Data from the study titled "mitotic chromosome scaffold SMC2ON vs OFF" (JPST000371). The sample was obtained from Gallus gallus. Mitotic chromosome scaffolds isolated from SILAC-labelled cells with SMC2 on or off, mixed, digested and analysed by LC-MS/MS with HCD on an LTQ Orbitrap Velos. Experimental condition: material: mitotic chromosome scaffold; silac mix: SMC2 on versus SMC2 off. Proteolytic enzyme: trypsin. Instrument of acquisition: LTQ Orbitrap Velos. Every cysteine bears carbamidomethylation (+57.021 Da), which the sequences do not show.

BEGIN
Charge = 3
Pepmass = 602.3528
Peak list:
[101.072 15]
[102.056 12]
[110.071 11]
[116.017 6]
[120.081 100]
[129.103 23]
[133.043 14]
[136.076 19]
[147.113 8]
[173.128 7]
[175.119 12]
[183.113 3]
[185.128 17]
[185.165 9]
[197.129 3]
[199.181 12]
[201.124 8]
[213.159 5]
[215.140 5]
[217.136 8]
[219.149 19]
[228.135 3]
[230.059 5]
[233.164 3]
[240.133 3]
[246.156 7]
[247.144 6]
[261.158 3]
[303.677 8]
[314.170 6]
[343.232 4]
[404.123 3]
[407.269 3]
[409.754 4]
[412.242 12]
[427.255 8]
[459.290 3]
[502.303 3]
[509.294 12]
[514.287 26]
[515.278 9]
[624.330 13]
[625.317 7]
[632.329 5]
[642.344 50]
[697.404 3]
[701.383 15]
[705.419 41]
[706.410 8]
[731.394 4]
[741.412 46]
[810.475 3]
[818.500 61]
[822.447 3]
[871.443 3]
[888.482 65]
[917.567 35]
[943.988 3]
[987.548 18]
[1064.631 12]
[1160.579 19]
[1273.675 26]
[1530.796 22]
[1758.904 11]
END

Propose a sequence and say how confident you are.
K(+8)GFAPPVLVFVQSIER(+10)
Reliability: secure, 99%

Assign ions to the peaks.
immonium Q (101.072); immonium E (102.056); immonium F (120.081); SI-28 internal (173.128); SI-18 internal (183.113); y1 (185.128); VL-28 internal (185.165); PV internal (197.129); SI internal (201.124); VL internal (213.159); VF-28 internal (219.149); VQ internal (228.135); VF internal (247.144); b6(2+) (303.677); y2 (314.170); b8(2+) (409.754); b4 (412.242); y3 (427.255); b9(2+) (459.290); b5 (509.294); y4 (514.287); y5-18 (624.330); y5-17 (625.317); y5 (642.344); y12(2+) (697.404); b7 (705.419); y6 (741.412); b8 (818.500); y7-17 (871.443); y7 (888.482); b9 (917.567); y8 (987.548); b10 (1064.631)

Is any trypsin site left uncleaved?
It has none.

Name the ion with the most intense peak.
That's immonium F at m/z 120.081, in other words the immonium ion of phenylalanine.

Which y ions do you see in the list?
y1, y2, y3, y4, y5, y6, y7, y8 and y12.